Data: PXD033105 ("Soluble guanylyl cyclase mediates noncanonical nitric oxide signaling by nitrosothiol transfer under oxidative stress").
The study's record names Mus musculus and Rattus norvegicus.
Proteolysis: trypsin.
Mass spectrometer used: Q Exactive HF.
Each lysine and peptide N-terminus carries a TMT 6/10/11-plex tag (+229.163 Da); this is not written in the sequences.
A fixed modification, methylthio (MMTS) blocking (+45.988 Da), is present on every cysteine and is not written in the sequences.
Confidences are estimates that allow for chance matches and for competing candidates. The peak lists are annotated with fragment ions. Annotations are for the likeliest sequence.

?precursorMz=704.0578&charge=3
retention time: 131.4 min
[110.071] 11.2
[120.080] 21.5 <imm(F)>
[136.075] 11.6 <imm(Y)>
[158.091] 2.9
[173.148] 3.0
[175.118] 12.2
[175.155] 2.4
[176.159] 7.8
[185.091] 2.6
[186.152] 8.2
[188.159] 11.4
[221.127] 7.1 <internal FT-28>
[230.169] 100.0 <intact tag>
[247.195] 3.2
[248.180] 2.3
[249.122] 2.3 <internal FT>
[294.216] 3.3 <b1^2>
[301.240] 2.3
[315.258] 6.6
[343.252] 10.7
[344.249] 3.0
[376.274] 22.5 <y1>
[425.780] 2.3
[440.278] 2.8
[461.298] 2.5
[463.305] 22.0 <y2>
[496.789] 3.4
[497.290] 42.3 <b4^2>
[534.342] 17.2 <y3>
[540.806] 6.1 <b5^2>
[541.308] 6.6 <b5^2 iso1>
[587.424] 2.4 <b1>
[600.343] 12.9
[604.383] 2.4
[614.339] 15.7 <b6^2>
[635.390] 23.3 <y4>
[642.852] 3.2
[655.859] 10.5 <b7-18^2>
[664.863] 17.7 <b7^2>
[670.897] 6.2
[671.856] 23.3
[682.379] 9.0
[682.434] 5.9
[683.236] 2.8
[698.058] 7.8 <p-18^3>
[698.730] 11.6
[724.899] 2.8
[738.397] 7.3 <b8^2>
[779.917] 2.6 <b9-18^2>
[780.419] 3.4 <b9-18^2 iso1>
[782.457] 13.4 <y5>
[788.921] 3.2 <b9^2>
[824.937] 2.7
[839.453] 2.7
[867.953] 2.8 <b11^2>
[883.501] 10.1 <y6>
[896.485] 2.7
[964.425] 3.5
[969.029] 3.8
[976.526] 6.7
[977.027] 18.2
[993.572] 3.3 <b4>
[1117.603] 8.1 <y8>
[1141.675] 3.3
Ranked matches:
* KQYDSFTFTASK 0.99
Calculated mass: 2109.1715 Da
Precursor mass error: -9.4 ppm
Intensity explained: 64%
Bonds covered: 9 of 11
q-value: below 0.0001